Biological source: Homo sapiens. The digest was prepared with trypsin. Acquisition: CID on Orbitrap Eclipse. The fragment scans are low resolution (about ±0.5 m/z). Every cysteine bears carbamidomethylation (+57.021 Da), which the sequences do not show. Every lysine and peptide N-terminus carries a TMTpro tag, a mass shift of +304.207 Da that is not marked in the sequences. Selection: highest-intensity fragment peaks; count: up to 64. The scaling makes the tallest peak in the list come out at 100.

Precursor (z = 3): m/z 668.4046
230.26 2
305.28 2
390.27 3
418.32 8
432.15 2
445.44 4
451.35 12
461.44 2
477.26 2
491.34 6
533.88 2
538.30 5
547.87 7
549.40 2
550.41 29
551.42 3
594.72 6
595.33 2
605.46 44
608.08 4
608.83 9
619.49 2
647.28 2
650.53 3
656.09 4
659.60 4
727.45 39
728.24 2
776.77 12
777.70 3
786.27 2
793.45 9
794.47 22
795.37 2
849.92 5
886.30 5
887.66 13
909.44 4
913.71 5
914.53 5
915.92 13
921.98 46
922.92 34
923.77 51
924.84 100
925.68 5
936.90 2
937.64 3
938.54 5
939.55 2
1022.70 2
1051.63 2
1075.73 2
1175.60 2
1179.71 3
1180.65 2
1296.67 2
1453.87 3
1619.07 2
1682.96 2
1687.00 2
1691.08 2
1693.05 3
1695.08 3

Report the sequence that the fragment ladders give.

The precursor's neutral mass is 2002.192 Da, given m/z 668.4046 and charge 3+.

y series, C-terminal end first, starting from the mass of water plus a proton (19.018):
y1 451.35: +432.33 = K(+304.21)
y2 550.41: +99.06 = V
y4 794.47: +244.06 = a mass that would fit D + E, or F + P, or L/I + M, or M(+15.99) + P
y5 909.44: +114.97 = D
y6 1022.70: +113.26 = L/I
Subtracting the last y ion from MH+: 980.50 = a gap, left open

Starting from a proton (1.007), the b series reads from the N-terminus:
b1 418.32: +417.31 = L/I with the terminal +304.21
b2 549.40: +131.08 = M
b? 1453.87: +904.47 = a gap, left open
How far from the last b ion to MH+ minus water? 531.32 = a mass that would fit K(+304.21) + V

From b 549.40, y 1022.70 and the neutral mass: 432.11 = K(+304.21)

What the steps support is LMKLD(244.06 Da)VK; they leave the rest open. Each L may be isoleucine.

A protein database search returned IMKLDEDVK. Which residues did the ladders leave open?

244.06 = ED (calculated 244.070)
Peptide mass: 2002.195 Da (calculated).

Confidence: 0.99
Peak labels: a1 = 390.27; b1 = 418.32; y1 = 451.35; b3++ = 491.34; b4++ = 547.87; b2 = 549.40; y2 = 550.41; y2 M+1 = 551.42; b5++ = 605.46; b7++ = 727.45; b8++ = 776.77; y8++ = 793.45; y4 = 794.47; y4 M+1 = 795.37; y5 = 909.44; y6 = 1022.70; b7 = 1453.87